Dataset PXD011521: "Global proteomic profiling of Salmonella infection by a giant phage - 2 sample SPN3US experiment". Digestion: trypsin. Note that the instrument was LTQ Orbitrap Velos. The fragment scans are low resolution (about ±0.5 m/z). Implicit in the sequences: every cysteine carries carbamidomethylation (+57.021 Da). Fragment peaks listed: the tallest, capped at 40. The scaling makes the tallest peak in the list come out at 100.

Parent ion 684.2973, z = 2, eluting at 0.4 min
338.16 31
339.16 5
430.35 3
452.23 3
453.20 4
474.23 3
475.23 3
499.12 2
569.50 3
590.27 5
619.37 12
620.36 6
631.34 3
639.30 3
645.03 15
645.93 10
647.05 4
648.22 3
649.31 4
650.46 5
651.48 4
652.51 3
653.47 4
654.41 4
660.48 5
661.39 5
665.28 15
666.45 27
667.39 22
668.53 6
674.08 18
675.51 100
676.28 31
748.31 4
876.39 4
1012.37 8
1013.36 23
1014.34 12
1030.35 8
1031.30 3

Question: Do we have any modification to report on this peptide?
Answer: No.

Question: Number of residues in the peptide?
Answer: Length: 11 residues.

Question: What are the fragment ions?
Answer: 338.16 y2, 453.20 y3, 474.23 b4-H2O, 590.27 y4, 661.39 y5, 675.51 prec-H2O 2+, 748.31 y6, 876.39 y7, 1012.37 b9-H2O, 1013.36 b9-NH3, 1014.34 b9-NH3 isotope, 1030.35 b9, 1031.30 b9 isotope

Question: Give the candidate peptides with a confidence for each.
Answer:
  QTFDQSAHDYR - very strong, 99%